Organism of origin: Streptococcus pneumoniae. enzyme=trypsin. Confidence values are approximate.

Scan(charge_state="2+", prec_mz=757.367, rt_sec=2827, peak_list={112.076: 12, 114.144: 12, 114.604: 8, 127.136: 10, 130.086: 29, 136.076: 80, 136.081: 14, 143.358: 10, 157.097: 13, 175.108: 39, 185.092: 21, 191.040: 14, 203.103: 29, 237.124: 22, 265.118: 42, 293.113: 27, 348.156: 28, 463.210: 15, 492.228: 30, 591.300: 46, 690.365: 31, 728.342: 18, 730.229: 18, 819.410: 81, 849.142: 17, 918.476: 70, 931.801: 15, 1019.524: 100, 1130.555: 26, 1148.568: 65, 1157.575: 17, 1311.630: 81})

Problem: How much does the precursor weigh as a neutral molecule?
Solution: That works out to 1512.719 Da: (m/z − 1.00728) × 2.

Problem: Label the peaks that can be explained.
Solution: y4 = 492.228, y5 +V = 591.300, y6 +V = 690.365, y7 +E = 819.410, y8 +V = 918.476, y9 +T = 1019.524, y10 +E = 1148.568, y11 +Y = 1311.630, b2 +TT = 203.103, y1-NH3 = 130.086, y10-H2O = 1130.555, b2-H2O = 185.092, b3-H2O = 348.156, a2 = 175.108, int. TY-CO = 237.124, int. TY = 265.118, int. YE = 293.113, imm(Y) = 136.076

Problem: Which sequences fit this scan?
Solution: TTYETVEVVETDK
Est. probability: 99%

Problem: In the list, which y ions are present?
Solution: y4, y5, y6, y7, y8, y9, y10 and y11.

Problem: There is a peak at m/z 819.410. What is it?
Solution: m/z 819.410 is labelled y7, which refers to the last 7 residues (EVVETDK), charge 1+.